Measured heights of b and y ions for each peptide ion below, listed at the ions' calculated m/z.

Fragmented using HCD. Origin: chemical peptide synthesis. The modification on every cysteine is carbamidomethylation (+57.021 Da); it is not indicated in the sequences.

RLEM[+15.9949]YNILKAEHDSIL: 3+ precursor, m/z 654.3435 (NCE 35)
132.1019 / 31 y1+ | 245.1860 / 20 y2+ | 270.1924 / 11 b2+ | 273.6389 / 18 b4++ | 355.1705 / 6 b5++ | 399.2350 / 41 b3+ | 412.1920 / 36 b6++ | 468.7340 / 17 b7++ | 525.2761 / 3 b8++ | 546.2704 / 100 b4+ |
584.3038 / 11 y5+ | 589.3235 / 3 b9++ | 624.8421 / 9 b10++ | 689.3634 / 25 b11++ | 709.3338 / 35 b5+ | 713.3464 / 3 y6+ | 757.8928 / 27 b12++ | 784.3835 / 11 y7+ | 815.4063 / 18 b13++ | 823.3767 / 97 b6+ |
858.9223 / 24 b14++ | 912.4785 / 19 y8+ | 936.4608 / 39 b7+ | 1025.5626 / 10 y9+ | 1049.5448 / 24 b8+ | 1177.6398 / 3 b9+ | 1377.7195 / 3 b11+

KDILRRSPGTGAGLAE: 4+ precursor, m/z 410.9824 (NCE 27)
148.0604 / 35 y1+ | 219.0975 / 11 y2+ | 394.5632 / 1 b11+++ | 418.2422 / 5 b12+++ | 435.2694 / 1 b7++ | 437.2494 / 15 b13+++ | 474.9440 / 1 b14+++ | 498.6231 / 1 b15+++ | 504.9425 / 1 y15+++ | 512.3065 / 1 b9++ |
562.8304 / 1 b10++ | 591.3411 / 2 b11++ | 626.8597 / 3 b12++ | 655.3704 / 100 b13++ | 711.9124 / 37 b14++

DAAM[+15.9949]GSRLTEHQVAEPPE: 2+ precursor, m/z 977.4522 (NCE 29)
245.1132 / 20 y2+ | 258.1085 / 1 b3+ | 342.1660 / 100 y3+ | 471.2086 / 2 y4+ | 593.2695 / 3 b11++ | 625.3066 / 3 y11++ | 657.2988 / 17 b12++ | 706.8330 / 14 b13++ | 742.3516 / 11 b14++ | 769.3727 / 1 y7+ |
775.3839 / 2 y14++ | 806.8729 / 28 b15++ | 855.3992 / 10 b16++ | 903.9256 / 2 b17++ | 906.4316 / 2 y8+ | 919.4302 / 2 b9+ | 1048.4728 / 3 b10+ | 1185.5317 / 3 b11+ | 1249.6060 / 1 y11+ | 1313.5903 / 2 b12+ |
1412.6587 / 1 b13+ | 1483.6958 / 1 b14+ | 1549.7605 / 1 y14+ | 1612.7384 / 4 b15+

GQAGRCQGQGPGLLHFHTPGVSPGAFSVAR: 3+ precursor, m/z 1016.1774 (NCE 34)
175.1190 / 17 y1+ | 186.0873 / 4 b2+ | 470.2470 / 4 b5+ | 572.8091 / 3 y12++ | 577.7596 / 3 b12++ | 623.3329 / 3 y13++ | 630.2776 / 4 b6+ | 634.3016 / 8 b13++ | 758.3362 / 3 b7+ | 759.3732 / 34 b15++ |
804.4363 / 13 y8+ | 815.3577 / 4 b8+ | 832.9073 / 20 b16++ | 833.9261 / 7 y16++ | 891.4683 / 13 y9+ | 901.4368 / 24 b17++ | 951.9606 / 10 b18++ | 1000.4377 / 7 b10+ | 1047.5582 / 7 y11+ | 1144.6110 / 100 y12+ |
1245.6586 / 24 y13+ | 1267.5961 / 8 b13+ | 1380.6801 / 25 b14+ | 1382.7175 / 24 y14+ | 1517.7390 / 8 b15+ | 1529.7859 / 7 y15+ | 1664.8074 / 6 b16+

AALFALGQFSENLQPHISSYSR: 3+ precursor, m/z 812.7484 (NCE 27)
143.0815 / 5 b2+ | 175.1190 / 5 y1+ | 256.1656 / 32 b3+ | 403.2340 / 21 b4+ | 425.2143 / 4 y3+ | 473.7407 / 10 y8++ | 474.2711 / 34 b5+ | 587.3552 / 13 b6+ | 599.2784 / 20 y5+ | 644.3766 / 4 b7+ |
651.3335 / 7 y11++ | 712.3624 / 8 y6+ | 715.8548 / 4 y12++ | 759.3708 / 20 y13++ | 832.9050 / 39 y14++ | 849.4213 / 7 y7+ | 896.9343 / 10 y15++ | 919.4834 / 4 b17++ | 919.5036 / 4 b9+ | 925.4450 / 100 y16++ |
946.4741 / 65 y8+ | 981.9871 / 46 y17++ | 1017.5056 / 40 y18++ | 1074.5327 / 13 y9+ | 1091.0398 / 10 y19++

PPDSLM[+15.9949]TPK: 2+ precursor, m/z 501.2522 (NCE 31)
147.1128 / 4 y1+ | 195.1128 / 4 b2+ | 244.1656 / 33 y2+ | 310.1397 / 5 b3+ | 345.2133 / 8 y3+ | 397.1718 / 2 b4+ | 452.7259 / 100 y8++ | 492.2487 / 29 y4+ | 510.2558 / 6 b5+ | 605.3327 / 2 y5+ |
657.2913 / 6 b6+ | 692.3647 / 26 y6+ | 758.3389 / 10 b7+ | 807.3917 / 35 y7+ | 904.4445 / 84 y8+

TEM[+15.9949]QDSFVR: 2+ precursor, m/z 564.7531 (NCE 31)
175.1190 / 100 y1+ | 231.0975 / 97 b2+ | 274.1874 / 16 y2+ | 378.1329 / 17 b3+ | 421.2558 / 26 y3+ | 449.7080 / 90 y7++ | 508.2878 / 67 y4+ | 514.2293 / 21 y8++ | 623.3148 / 95 y5+ | 751.3734 / 99 y6+ |
898.4088 / 96 y7+

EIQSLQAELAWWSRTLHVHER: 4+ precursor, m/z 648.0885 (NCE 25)
175.1190 / 3 y1+ | 243.1339 / 16 b2+ | 270.6481 / 1 y4++ | 304.1616 / 1 y2+ | 339.1775 / 4 y5++ | 371.1925 / 7 b3+ | 440.9022 / 1 y10+++ | 441.2205 / 7 y3+ | 458.2245 / 2 b4+ | 502.9286 / 4 y11+++ |
524.2939 / 1 y8++ | 526.6077 / 4 y12+++ | 540.2889 / 3 y4+ | 564.3024 / 8 y13+++ | 567.8100 / 4 y9++ | 571.3086 / 1 b5+ | 607.3165 / 15 y14+++ | 630.9956 / 54 y15+++ | 660.8496 / 9 y10++ | 673.6818 / 71 y16+++ |
677.3478 / 5 y5+ | 711.3765 / 36 y17+++ | 740.3871 / 100 y18+++ | 753.8893 / 11 y11++ | 770.4043 / 1 b7+ | 783.0733 / 40 y19+++ | 789.4078 / 12 y12++ | 845.9499 / 7 y13++ | 891.4796 / 1 y7+ | 899.4469 / 1 b8+ |
900.4574 / 1 b15++ | 910.4712 / 8 y14++ | 945.9897 / 13 y15++ | 1010.0190 / 7 y16++ | 1066.5610 / 1 y17++ | 1110.0770 / 1 y18++

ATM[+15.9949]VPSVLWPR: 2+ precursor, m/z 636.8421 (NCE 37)
173.0921 / 2 b2+ | 175.1190 / 3 y1+ | 272.1717 / 12 y2+ | 320.1275 / 16 b3+ | 419.1959 / 1 b4+ | 427.7478 / 3 y7++ | 458.2510 / 6 y3+ | 477.2820 / 1 y8++ | 516.2487 / 1 b5+ | 571.3351 / 6 y4+ |
601.3235 / 1 y10++ | 603.2807 / 1 b6+ | 670.4035 / 3 y5+ | 757.4355 / 6 y6+ | 854.4883 / 100 y7+ | 953.5567 / 13 y8+ | 1100.5922 / 1 y9+